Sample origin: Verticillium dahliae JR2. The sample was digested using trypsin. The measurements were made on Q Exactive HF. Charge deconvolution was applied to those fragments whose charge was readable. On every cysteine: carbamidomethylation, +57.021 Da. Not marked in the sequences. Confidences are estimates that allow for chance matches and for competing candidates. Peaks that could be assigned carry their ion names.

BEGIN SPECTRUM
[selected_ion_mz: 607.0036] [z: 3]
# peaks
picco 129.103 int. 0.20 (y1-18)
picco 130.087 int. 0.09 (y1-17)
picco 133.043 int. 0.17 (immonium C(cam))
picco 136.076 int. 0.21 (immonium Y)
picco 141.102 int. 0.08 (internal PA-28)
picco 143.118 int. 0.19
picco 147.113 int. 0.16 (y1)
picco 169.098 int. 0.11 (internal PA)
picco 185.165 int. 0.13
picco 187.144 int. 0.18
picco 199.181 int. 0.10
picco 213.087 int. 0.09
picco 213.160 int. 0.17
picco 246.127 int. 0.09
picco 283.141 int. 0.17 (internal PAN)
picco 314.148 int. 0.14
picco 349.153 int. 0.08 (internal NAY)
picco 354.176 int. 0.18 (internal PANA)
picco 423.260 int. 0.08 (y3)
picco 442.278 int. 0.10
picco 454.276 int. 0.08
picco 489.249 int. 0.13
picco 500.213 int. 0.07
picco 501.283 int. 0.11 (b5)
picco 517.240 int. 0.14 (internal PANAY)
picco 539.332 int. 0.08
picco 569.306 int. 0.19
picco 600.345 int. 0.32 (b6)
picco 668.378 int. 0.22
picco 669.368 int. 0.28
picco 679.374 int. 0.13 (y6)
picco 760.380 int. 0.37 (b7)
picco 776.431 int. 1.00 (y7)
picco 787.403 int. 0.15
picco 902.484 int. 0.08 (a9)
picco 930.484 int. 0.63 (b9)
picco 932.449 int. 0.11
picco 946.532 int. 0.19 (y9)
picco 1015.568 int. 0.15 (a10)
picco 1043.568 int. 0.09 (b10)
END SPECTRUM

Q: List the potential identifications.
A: SRGTVVCIGLPANAYLK
Probability correct: 99%
Not ruled out: -

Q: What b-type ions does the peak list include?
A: b5, b6, b7, b9 and b10.